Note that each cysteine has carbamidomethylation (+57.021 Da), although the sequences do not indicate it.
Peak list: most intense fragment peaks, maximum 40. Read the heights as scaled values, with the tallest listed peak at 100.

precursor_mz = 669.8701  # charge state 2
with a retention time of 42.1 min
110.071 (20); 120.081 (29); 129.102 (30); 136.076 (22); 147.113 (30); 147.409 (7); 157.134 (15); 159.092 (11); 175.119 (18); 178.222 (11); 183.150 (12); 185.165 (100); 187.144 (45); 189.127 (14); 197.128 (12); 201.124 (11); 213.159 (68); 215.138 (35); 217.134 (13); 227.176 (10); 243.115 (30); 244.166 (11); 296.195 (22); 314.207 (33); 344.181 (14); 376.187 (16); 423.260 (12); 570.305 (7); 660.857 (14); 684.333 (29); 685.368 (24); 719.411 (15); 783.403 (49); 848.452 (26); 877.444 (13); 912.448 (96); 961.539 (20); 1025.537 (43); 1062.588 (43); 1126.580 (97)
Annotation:
  147.11 y1 +K
  423.26 y3 +YI
  684.33 y5 +NM[+15.9949]
  783.40 y6 +V
  912.45 y7 +E
  1025.54 y8 +L
  1126.58 y9 +T
  213.16 b2 +VL
  314.21 b3 +T
  129.10 y1-H2O
  719.41 y6-CH4SO
  848.45 y7-CH4SO
  961.54 y8-CH4SO
  1062.59 y9-CH4SO
  296.20 b3-H2O
  185.17 a2
  660.86 prec-H2O++
  187.14 int(LT-CO)
  197.13 int(LT-H2O)
  215.14 int(LT)
  344.18 int(TLE)
  136.08 Y immonium
Candidates, best first:
  VLTLEVNM[+15.9949]YIK, 0.99
Elemental formula: C61H103N13O18S; Error: -0.6 ppm; Bonds covered: 7 of 10; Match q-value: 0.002; Measured neutral mass: 1337.726 Da; Residues the ladder does not order: V1-L2, N7-M8, Y9-I10

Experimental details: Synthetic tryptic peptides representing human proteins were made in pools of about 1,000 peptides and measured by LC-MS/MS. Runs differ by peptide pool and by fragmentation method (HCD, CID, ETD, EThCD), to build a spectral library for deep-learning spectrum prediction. The mass spectrometer used was Orbitrap Fusion ETD, with HCD as the fragmentation method. Sample: chemically synthesised peptides.